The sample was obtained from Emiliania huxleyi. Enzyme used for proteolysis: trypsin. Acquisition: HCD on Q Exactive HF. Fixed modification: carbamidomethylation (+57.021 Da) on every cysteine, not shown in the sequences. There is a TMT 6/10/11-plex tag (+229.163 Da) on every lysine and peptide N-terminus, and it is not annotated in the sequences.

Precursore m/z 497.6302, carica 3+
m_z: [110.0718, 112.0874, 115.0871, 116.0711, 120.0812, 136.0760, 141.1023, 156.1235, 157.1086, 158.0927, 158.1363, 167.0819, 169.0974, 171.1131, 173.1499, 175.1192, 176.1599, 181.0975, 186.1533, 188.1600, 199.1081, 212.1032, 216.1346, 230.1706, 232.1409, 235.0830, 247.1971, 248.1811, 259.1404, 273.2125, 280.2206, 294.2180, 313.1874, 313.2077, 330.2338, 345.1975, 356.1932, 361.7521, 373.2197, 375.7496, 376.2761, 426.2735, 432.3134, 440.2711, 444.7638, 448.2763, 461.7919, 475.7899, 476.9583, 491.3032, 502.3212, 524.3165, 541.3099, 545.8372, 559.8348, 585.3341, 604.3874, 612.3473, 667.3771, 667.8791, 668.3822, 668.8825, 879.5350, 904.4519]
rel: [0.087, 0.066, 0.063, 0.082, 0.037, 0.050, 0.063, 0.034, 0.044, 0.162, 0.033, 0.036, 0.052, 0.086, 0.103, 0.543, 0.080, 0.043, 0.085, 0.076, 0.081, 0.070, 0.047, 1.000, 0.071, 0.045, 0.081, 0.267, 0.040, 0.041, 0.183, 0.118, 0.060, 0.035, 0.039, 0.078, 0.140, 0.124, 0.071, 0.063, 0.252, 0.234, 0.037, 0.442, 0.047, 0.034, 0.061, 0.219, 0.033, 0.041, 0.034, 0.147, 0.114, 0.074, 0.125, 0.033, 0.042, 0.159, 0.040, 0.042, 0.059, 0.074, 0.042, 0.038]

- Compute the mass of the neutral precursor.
  1489.869 Da, from (m/z − 1.00728) × 3.

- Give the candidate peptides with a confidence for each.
  1) KYEAPAPTR - 0.99

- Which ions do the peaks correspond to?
  y1 at 175.1192; y3 at 373.2197; y5 at 541.3099; y6 at 612.3473; y8 at 904.4519; b1(2+) at 294.2180; b2(2+) at 375.7496; b3 at 879.5350; b3(2+) at 440.2711; b4(2+) at 475.7899; b5(2+) at 524.3165; b6(2+) at 559.8348; y1-H2O at 157.1086; y1-NH3 at 158.0927; y2-NH3 at 259.1404; y3-NH3 at 356.1932; R-NH3 immonium at 112.0874; Y immonium at 136.0760; whole tag at 230.1706

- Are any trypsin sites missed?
  1 skipped, after K1.